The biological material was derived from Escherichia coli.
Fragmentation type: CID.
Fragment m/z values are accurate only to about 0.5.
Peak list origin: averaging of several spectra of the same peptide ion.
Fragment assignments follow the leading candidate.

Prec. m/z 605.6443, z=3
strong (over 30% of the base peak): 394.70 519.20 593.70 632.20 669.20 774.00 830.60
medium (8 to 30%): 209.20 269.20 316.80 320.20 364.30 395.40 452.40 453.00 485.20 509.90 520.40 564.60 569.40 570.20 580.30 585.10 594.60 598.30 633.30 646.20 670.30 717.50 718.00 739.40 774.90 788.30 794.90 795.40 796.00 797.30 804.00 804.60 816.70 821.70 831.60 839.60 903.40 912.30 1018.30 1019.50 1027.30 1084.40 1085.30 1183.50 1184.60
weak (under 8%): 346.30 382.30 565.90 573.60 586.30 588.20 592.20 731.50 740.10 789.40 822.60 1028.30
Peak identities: y2 +LH 269.20, y3 +L 382.30, y4 +H 519.20, y5 +I 632.20, y5 2+ 316.80, y6 +V 731.50, y7 +G 788.30, y7 2+ 394.70, y8 +D 903.40, y8 2+ 452.40, y9 +D 1018.30, y9 2+ 509.90, y10 2+ +Q 573.60, y13 2+ +FLA 739.40, y14 2+ +E 804.00, y15 2+ +A 839.60, b4 485.20, b5 +L 598.30, b6 +A 669.20, b7 +Q 797.30, b8 +D 912.30, b9 +D 1027.30, b10 +G 1084.40, b11 +V 1183.50, b11 2+ 592.20, b13 2+ +IH 717.50, b14 2+ +L 774.00, b15 2+ +L 830.60, a5 570.20, y5 iso1 633.30, b6 iso1 670.30, y7 iso1 789.40, b9 iso1 1028.30, b10 iso1 1085.30, b11 iso1 1184.60
Matches:
  HAEFLAQDDGVIHLLH - 0.99
Modified residues: none; Calculated monoisotopic mass: 1813.9111 Da; Species: Escherichia coli